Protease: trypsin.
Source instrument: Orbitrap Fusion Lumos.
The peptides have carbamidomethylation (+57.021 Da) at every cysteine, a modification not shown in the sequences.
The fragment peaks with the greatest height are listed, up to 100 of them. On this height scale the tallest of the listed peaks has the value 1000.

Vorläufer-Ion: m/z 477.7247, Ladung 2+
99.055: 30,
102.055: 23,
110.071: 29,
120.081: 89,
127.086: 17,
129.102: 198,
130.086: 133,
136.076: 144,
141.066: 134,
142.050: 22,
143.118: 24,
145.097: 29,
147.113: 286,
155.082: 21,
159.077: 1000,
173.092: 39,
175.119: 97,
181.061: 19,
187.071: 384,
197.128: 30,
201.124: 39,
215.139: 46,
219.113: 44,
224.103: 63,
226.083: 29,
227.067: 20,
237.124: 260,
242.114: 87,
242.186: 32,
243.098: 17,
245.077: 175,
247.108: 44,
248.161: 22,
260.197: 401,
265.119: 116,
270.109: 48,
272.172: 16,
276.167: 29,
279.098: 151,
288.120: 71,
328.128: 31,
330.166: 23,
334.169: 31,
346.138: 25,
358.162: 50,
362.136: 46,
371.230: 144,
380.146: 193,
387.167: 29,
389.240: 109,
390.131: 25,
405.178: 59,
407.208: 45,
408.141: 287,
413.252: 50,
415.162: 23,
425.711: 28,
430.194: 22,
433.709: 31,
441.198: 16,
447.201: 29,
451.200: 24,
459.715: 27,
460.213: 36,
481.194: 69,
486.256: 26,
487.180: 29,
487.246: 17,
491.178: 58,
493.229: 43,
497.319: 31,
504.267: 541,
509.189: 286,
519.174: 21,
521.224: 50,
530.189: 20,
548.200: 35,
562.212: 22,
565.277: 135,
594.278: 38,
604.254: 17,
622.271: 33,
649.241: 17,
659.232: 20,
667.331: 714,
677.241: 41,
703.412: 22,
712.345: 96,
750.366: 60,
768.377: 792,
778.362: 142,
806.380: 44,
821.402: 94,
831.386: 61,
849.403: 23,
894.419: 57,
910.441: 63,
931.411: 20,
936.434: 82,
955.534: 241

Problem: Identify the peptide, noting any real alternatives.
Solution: DATYDEIK
Confidence in the match: almost certain, 99%

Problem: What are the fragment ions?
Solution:
y1	147.113
y2	260.197
y3	389.240
y4	504.267
y5	667.331
y5(2+)	334.169
y6	768.377
b2	187.071
b3	288.120
y1-H2O	129.102
y1-NH3	130.086
y2-H2O	242.186
y3-H2O	371.230
y4-H2O	486.256
y6-H2O	750.366
y7-H2O	821.402
b3-H2O	270.109
b5-H2O	548.200
b6-H2O	677.241
a2	159.077
internal-AT-CO	145.097
internal-AT-H2O	155.082
internal-AT	173.092
internal-DE-H2O	227.067
internal-TY-CO	237.124
internal-DE	245.077
internal-TY-H2O	247.108
internal-TY	265.119
internal-YD	279.098
internal-DEI	358.162
internal-TYD-H2O	362.136
internal-TYD	380.146
internal-YDE-H2O	390.131
internal-YDE	408.141
internal-TYDE	509.189
internal-YDEI	521.224
immonium E	102.055
immonium Y	136.076

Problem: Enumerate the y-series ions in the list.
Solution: y1, y2, y3, y4, y5 and y6.

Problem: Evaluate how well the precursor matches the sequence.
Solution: Against the calculated m/z of 477.7244, the error is +0.7 ppm.

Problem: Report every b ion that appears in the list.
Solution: b2 and b3.

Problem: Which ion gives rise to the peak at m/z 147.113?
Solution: The peak at m/z 147.113 is the ion y1, which here means the last residue (K), charge 1+.